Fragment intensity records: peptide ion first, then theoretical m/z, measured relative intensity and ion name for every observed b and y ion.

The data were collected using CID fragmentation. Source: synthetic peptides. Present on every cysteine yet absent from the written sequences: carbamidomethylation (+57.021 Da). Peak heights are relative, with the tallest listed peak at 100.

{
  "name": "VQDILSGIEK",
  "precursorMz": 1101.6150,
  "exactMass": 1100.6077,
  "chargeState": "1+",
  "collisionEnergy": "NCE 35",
  "mz": [343.161,389.239,446.261,456.245,533.293,569.329,646.377,656.361,713.383,759.461,826.467,874.488,955.509,1002.547],
  "intensity": [15,4,37,16,92,14,70,6,37,100,39,50,18,5],
  "assignment": ["b3","y3","y4","b4","y5","b5","y6","b6","b7","y7","b8","y8","b9","y9"]
}

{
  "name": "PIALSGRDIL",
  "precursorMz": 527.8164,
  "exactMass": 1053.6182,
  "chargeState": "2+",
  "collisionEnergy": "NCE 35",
  "mz": [211.144,245.186,282.181,330.687,348.214,395.265,405.727,462.269,479.290,482.297,516.314,573.336,660.367,773.452,810.447,844.489,923.531,957.573],
  "intensity": [22,2,33,1,2,16,44,77,3,16,3,24,54,27,15,100,9,2],
  "assignment": ["b2","y2","b3","y6^2","b7^2","b4","b8^2","b9^2","y9^2","b5","y4","y5","y6","y7","b8","y8","b9","y9"]
}

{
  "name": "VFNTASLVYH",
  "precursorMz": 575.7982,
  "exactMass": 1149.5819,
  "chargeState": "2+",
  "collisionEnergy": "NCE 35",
  "mz": [247.144,309.666,319.140,345.184,361.187,418.208,452.730,462.235,526.264,531.293,533.272,618.325,620.304,689.362,733.388,790.409,832.456,904.452,995.520,1051.521],
  "intensity": [25,4,12,1,9,25,9,20,10,17,33,96,6,46,8,31,6,100,4,4],
  "assignment": ["b2","y5^2","y2","y6^2","b3","y3","y8^2","b4","y9^2","y4","b5","y5","b6","y6","b7","y7","b8","y8","b9","y9"]
}

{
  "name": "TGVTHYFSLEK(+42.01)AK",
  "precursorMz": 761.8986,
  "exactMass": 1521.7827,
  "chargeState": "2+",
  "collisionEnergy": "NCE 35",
  "mz": [258.145,359.193,388.255,432.745,496.251,503.753,514.277,517.298,568.275,582.806,630.382,633.330,653.327,659.315,682.864,688.846,711.375,717.414,806.383,864.483,893.415,1006.499,1027.546,1135.542,1164.605,1265.652,1305.647,1376.684],
  "intensity": [2,3,9,3,12,2,1,9,1,36,11,43,5,33,16,4,8,32,15,80,6,6,100,16,31,11,11,14],
  "assignment": ["b3","b4","y3","y7^2","b5","b9^2","y8^2","y4","b10^2","y9^2","y5","y10^2","b11^2","b6","y11^2","b12^2","y12^2","y6","b7","y7","b8","b9","y8","b10","y9","y10","b11","b12"]
}

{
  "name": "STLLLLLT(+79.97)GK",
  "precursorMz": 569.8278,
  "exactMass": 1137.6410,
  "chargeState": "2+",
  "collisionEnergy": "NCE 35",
  "mz": [189.087,204.134,302.171,306.162,362.704,385.148,415.255,419.246,475.788,498.232,526.312,528.339,611.316,641.423,724.400,754.507,837.485,935.521,950.569,992.543],
  "intensity": [7,9,13,1,1,100,26,2,34,39,13,37,56,37,57,72,41,5,19,2],
  "assignment": ["b2","y2","b3","y5^2","y6^2","y3","b4","y7^2","y8^2","y4","y9^2","b5","y5","b6","y6","b7","y7","b8","y8","b9"]
}

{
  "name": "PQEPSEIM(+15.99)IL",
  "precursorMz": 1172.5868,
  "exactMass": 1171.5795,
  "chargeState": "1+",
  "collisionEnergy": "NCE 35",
  "mz": [355.161,392.221,452.214,505.305,539.246,634.348,668.289,781.373,818.433,928.408,947.475,1041.492,1075.534],
  "intensity": [14,2,5,2,7,1,30,72,94,37,15,100,2],
  "assignment": ["b3","y3","b4","y4","b5","y5","b6","b7","y7","b8","y8","b9","y9"]
}

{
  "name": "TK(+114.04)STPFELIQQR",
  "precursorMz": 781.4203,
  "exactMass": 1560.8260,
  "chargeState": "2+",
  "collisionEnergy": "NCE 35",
  "mz": [303.178,344.193,431.236,453.222,515.788,532.273,544.320,609.828,629.325,630.335,657.404,730.896,786.447,905.436,933.515,1018.520,1030.568,1131.616,1218.648,1259.663,1387.722],
  "intensity": [8,28,49,2,1,22,23,2,7,1,23,4,5,9,4,10,100,50,76,6,5],
  "assignment": ["y2","b2","y3","b7^2","y8^2","b4","y4","y10^2","b5","b10^2","y5","y11^2","y6","b7","y7","b8","y8","y9","y10","b10","b11"]
}

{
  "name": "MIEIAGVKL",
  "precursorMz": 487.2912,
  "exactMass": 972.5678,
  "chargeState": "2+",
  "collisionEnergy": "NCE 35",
  "mz": [245.132,260.197,359.265,374.174,416.287,421.771,558.296,600.408,615.317,714.385,729.451,842.480],
  "intensity": [34,34,2,24,25,25,15,19,4,68,100,30],
  "assignment": ["b2","y2","y3","b3","y4","y8^2","b5","y6","b6","b7","y7","b8"]
}

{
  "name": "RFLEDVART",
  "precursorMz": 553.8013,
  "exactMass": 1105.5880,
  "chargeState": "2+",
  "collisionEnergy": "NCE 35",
  "mz": [276.167,304.177,345.674,347.204,417.261,446.272,494.272,561.299,661.330,690.342,760.399,803.426,831.436,950.494,987.537],
  "intensity": [1,1,11,2,4,100,68,9,100,4,12,6,11,10,2],
  "assignment": ["y2","b2","y6^2","y3","b3","y4","b8^2","y5","b5","y6","b6","y7","b7","y8","b8"]
}

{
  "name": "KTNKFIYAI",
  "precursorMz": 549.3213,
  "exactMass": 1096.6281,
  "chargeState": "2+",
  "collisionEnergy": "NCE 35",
  "mz": [203.139,230.150,310.182,344.193,366.202,366.724,377.729,434.750,448.255,472.288,479.286,483.774,485.274,619.356,626.355,732.440,754.450,868.493,895.504,966.541,969.540],
  "intensity": [24,6,1,7,29,5,6,46,28,24,6,100,13,15,9,48,10,21,45,21,62],
  "assignment": ["y2","b2","b5^2","b3","y3","b6^2","y6^2","y7^2","b7^2","b4","y4","b8^2","y8^2","b5","y5","b6","y6","y7","b7","b8","y8"]
}

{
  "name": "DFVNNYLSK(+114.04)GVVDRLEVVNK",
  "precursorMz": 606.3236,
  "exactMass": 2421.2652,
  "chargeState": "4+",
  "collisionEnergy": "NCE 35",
  "mz": [263.103,362.171,486.777,490.619,519.630,536.311,557.325,585.846,588.335,590.257,598.291,614.356,649.693,687.708,720.731,725.870,735.425,753.320,769.753,778.941,835.483,917.015],
  "intensity": [6,2,1,2,13,7,3,3,1,1,2,4,5,39,100,1,2,1,1,3,2,1],
  "assignment": ["b2","b3","y8^2","y12^3","y13^3","y9^2","y14^3","y10^2","y5","b5","b9^2","y11^2","y16^3","y17^3","y18^3","b12^2","y12^2","b6","y19^3","y13^2","y14^2","y15^2"]
}

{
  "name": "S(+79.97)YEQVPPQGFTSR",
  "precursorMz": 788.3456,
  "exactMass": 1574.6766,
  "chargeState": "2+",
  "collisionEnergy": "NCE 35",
  "mz": [331.069,363.199,460.112,558.793,567.289,588.170,623.315,687.239,889.453,988.521,1009.403,1116.580,1213.493],
  "intensity": [1,1,2,2,4,13,2,45,100,5,2,1,1],
  "assignment": ["b2","y3","b3","y10^2","y5","b4","y11^2","b5","y8","y9","b8","y10","b10"]
}

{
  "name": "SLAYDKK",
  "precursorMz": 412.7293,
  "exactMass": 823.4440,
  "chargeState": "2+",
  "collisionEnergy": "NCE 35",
  "mz": [147.113,201.123,272.160,275.208,277.153,312.671,369.213,390.235,435.224,550.251,553.298,624.335,678.346],
  "intensity": [4,28,14,43,2,8,10,7,2,35,22,100,2],
  "assignment": ["y1","b2","b3","y2","y4^2","y5^2","y6^2","y3","b4","b5","y4","y5","b6"]
}

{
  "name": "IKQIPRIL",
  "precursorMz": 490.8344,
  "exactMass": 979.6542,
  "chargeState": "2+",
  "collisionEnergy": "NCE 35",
  "mz": [242.186,245.186,368.745,370.245,401.287,425.287,434.292,483.329,498.340,580.382,611.424,736.483,739.482,849.567,867.577],
  "intensity": [19,1,5,18,2,8,37,8,36,4,47,2,100,1,1],
  "assignment": ["b2","y2","b6^2","b3","y3","b7^2","y7^2","b4","y4","b5","y5","b6","y6","b7","y7"]
}